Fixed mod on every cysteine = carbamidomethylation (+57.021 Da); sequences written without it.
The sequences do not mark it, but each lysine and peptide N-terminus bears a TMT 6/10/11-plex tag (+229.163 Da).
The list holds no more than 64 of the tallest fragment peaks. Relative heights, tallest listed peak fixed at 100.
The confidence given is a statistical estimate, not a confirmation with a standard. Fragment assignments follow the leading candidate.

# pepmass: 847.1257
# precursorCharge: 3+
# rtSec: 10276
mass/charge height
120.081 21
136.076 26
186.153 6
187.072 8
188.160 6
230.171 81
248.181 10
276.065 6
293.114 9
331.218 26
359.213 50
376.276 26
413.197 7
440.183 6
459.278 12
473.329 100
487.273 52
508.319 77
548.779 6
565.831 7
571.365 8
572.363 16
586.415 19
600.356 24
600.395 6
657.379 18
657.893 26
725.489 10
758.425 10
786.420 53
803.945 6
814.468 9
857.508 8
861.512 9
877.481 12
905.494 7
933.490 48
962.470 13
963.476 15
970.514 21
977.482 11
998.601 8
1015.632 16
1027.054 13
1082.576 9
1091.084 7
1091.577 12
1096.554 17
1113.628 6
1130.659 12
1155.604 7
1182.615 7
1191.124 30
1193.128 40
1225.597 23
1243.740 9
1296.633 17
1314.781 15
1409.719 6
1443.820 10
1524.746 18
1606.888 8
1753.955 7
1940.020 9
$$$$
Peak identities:
* 120.081 = imm F
* 136.076 = imm Y
* 187.072 = internal GE
* 230.171 = whole tag
* 276.065 = internal DC
* 293.114 = internal YE
* 331.218 = a1+
* 359.213 = b1+
* 376.276 = y1+
* 440.183 = internal EFY
* 459.278 = a2+
* 473.329 = y2+
* 487.273 = b2+
* 508.319 = y6++
* 565.831 = y7++
* 572.363 = a3+
* 586.415 = y3+
* 600.356 = b3+
* 657.379 = b4+
* 657.893 = y9++
* 725.489 = y4-NH3+
* 758.425 = a5+
* 786.420 = b5+
* 803.945 = y11++
* 877.481 = y12++
* 905.494 = a6+
* 933.490 = b6+
* 970.514 = y14++
* 977.482 = b14++
* 998.601 = y6-NH3+
* 1015.632 = y6+
* 1027.054 = y15++
* 1082.576 = y16-NH3++
* 1091.084 = y16++
* 1091.577 = y16++ iso1
* 1096.554 = b7+
* 1113.628 = y7-NH3+
* 1130.659 = y7+
* 1225.597 = b8+
* 1243.740 = y8+
* 1296.633 = b9+
* 1314.781 = y9+
* 1409.719 = b10+
* 1443.820 = y10+
* 1524.746 = b11+
* 1606.888 = y11+
* 1753.955 = y12+
* 1940.020 = y14+
Assignment: EQLGEFYEALDCLRIPK
Assignment confidence: high
Alternatives: none
PTMs: only the fixed ones
Molecular formula: C109[13C]8H185N25[15N]2O33S
Bond coverage: 14 of 16
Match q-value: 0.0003
Protein match: Alpha-1-acid glycoprotein 1 (ORM1, P02763)

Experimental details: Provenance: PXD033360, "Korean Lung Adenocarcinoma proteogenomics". Organism(s): Homo sapiens. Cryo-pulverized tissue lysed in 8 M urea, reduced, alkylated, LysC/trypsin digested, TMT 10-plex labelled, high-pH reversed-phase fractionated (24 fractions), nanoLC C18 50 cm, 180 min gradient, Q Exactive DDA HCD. Sample details: material: lung tissue; clinical group: never-smoker lung adenocarcinoma without EGFR or ALK alteration; extract: tryptic peptides, high-pH reversed-phase fraction, global proteome; fraction: 20. Digestion enzyme: trypsin. Fragment spectra were generated by HCD and measured on Q Exactive.